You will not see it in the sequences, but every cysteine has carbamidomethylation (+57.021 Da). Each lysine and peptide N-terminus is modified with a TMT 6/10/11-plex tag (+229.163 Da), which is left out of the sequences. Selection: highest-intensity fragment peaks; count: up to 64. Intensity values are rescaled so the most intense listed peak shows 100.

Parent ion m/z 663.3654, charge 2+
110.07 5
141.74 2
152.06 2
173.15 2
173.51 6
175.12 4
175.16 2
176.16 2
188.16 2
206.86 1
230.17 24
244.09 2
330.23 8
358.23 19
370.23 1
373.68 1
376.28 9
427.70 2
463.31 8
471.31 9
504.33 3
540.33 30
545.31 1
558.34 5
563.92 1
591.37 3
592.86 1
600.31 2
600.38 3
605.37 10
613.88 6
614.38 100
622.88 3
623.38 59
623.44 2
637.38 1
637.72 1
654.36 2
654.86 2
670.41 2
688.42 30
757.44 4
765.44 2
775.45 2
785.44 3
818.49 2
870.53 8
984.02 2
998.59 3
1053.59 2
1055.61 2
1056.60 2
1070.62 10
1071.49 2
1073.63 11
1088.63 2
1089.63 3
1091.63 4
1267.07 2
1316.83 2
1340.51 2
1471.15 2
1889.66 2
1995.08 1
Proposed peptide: QLS[Phospho]PQSK
Posterior probability: 99%
Could also be: none in contention
PTMs: phosphorylation on S3; Elemental formula: C49[13C]8H99N12[15N]2O19P; Mass error: +0.4 ppm; Share of listed intensity explained: 58%; Backbone bonds with an ion: 6 of 6; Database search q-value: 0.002; Protein's organism: Homo sapiens; Measured neutral mass: 1324.716 Da; Residues whose order the peaks leave open: none
Fragment annotation: {"230.17": "whole tag", "330.23": "a1", "358.23": "b1", "376.28": "y1", "463.31": "y2", "471.31": "b2", "540.33": "b3-98", "591.37": "y3", "614.38": "precursor-98^2", "637.38": "b4-98", "654.36": "precursor-18^2", "654.86": "precursor-18^2 13C", "670.41": "y4-18", "688.42": "y4", "757.44": "y5-98", "765.44": "b5-98", "870.53": "y6-98"}

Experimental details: The biological material was derived from Homo sapiens. The sample: material: pituitary tumour tissue; clinical group: non-functioning pituitary tumour; extract: TiO2 phosphopeptide enrichment; tmt channels: non-invasive/non-recurrent (126), invasive (127, 129), recurrent (130); fraction: bRPLC fraction 3. The protein sample was treated with trypsin for digestion. The measurements used LTQ Orbitrap as the mass spectrometer and HCD for fragmentation.